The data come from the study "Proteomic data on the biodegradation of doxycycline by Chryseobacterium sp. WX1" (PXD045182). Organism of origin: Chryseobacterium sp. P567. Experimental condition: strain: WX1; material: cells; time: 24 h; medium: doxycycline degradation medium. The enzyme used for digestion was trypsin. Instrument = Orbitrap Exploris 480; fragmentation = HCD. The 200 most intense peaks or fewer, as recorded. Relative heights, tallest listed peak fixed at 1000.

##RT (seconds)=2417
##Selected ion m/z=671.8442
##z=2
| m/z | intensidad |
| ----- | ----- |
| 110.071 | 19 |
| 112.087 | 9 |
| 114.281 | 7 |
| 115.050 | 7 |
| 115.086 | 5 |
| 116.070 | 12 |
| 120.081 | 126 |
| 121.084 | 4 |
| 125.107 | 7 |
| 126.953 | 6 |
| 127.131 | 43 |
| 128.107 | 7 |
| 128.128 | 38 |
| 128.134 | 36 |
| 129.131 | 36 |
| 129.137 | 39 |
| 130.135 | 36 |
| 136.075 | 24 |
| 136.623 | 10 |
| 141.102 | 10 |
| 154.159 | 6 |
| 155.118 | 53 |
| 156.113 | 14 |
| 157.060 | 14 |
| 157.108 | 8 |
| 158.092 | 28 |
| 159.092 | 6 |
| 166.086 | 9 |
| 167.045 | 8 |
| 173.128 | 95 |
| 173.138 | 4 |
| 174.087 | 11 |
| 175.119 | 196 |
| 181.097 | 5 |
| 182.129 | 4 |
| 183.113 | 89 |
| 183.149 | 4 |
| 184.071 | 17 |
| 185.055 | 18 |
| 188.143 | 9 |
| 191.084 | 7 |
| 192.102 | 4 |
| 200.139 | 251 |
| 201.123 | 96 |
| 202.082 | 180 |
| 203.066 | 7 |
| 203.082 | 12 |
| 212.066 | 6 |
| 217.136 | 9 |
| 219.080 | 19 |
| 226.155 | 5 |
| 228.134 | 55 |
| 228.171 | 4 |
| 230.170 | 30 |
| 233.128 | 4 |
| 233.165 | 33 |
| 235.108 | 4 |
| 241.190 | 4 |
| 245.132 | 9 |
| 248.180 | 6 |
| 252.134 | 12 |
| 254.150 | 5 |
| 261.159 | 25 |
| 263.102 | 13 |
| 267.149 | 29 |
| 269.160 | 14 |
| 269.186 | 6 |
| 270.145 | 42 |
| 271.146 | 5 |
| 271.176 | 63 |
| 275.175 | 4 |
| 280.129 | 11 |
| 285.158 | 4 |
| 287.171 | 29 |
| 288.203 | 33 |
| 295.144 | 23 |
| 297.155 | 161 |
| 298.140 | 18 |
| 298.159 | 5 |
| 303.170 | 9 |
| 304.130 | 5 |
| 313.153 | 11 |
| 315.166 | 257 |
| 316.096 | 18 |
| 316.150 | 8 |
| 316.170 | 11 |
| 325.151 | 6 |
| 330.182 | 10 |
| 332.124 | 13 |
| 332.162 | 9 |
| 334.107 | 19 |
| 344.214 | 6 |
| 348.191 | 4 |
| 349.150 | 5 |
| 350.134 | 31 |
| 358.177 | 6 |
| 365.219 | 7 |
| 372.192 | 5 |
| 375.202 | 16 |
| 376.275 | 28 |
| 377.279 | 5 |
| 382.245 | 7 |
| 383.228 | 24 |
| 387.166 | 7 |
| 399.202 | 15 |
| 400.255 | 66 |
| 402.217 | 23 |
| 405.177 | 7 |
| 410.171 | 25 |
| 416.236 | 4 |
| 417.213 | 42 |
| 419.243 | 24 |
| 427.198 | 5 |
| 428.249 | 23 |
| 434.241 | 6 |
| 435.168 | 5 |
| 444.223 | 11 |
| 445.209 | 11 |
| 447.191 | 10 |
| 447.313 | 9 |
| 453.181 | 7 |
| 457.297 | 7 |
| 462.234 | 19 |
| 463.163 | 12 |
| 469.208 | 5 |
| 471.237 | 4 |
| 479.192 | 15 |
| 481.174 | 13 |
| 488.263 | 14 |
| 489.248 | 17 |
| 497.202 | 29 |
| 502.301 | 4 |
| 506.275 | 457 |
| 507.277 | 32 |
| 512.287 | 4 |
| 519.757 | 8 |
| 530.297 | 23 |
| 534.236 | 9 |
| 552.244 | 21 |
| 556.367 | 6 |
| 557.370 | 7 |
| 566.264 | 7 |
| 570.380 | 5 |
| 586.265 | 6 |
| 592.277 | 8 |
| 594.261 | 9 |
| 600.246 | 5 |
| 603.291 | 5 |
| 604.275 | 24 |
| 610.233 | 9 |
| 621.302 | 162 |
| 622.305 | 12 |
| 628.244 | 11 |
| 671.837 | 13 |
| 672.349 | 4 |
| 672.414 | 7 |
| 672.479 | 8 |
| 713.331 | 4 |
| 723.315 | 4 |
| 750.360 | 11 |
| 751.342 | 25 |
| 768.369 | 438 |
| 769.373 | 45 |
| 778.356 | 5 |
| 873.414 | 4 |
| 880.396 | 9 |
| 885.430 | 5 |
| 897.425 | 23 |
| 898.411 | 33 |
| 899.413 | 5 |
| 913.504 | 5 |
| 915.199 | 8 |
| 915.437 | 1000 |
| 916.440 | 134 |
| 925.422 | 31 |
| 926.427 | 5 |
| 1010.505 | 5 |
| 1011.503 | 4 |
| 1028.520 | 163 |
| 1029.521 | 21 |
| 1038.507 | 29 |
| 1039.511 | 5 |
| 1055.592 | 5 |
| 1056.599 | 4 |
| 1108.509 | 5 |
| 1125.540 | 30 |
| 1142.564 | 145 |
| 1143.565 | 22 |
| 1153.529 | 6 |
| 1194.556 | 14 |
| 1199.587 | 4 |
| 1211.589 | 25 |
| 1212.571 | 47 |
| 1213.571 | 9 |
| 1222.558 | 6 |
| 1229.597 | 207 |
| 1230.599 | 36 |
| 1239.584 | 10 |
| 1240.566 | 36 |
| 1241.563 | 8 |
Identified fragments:
  915.437 y7
  506.275 y4
  768.369 y6
  315.166 b3
  200.139 int. NI-CO
  1229.597 y10
  175.119 y1
  202.082 int. SN
  1028.520 y8
  621.302 y5
  297.155 b3-H2O
  1142.564 y9
  916.440 y7 isotope
  120.081 immonium F
  201.123 b2
  173.128 a2
  183.113 b2-H2O
  400.255 a4
  271.176 y2-NH3
  228.134 int. NI
  1212.571 y10-NH3
  769.373 y6 isotope
  127.131 reporter ion
  129.137 reporter ion
  128.128 reporter ion
  128.134 reporter ion
  1230.599 y10 isotope
  130.135 reporter ion
  129.131 reporter ion
  233.165 int. IF-CO
  898.411 y7-NH3
  288.203 y2
  507.277 y4 isotope
  350.134 int. FDS
  1125.540 y9-NH3
  267.149 int. FF-CO
  287.171 a3
  497.202 int. FFDS
  158.092 y1-NH3
  1211.589 y10-H2O
  261.159 int. IF
  410.171 int. FFD
  751.342 y6-NH3
  604.275 y5-NH3
  419.243 y3
  402.217 y3-NH3
  295.144 int. FF
  897.425 y7-H2O
  428.249 b4
  1143.565 y9 isotope
  1029.521 y8 isotope
  219.080 int. SM
  462.234 int. SNIF
  334.107 int. DSM
  298.140 b3-NH3
  185.055 int. DS-H2O
  316.096 int. DSM-H2O
  184.071 int. SN-H2O
  489.248 y4-NH3
  375.202 int. NIF
  488.263 y4-H2O
  263.102 int. FD
  481.174 int. FDSM
  332.124 int. FDS-H2O
  622.305 y5 isotope
  174.087 int. SN-CO
  316.170 b3 isotope
  750.360 y6-H2O
  447.191 int. DSML
  217.136 int. ML-CO
  245.132 int. ML
  112.087 immonium R-NH3
  332.162 int. SML
  1213.571 y10-NH3 isotope
  157.108 y1-H2O
  203.066 int. DS
  191.084 int. SM-CO
  899.413 y7-NH3 isotope
  603.291 y5-H2O
  298.159 b3-H2O isotope
  1010.505 y8-H2O
  121.084 immonium F isotope
  235.108 int. FD-CO
  1011.503 y8-H2O isotope
Candidates, best first:
* ISNIFFDSMLR, very strong
Formula: C61H95N15O17S
Calculated monoisotopic mass: 1341.6751 Da
Bond coverage: 10 of 10
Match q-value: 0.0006
Observed mass: 1341.674 Da
Residues whose order the peaks leave open: none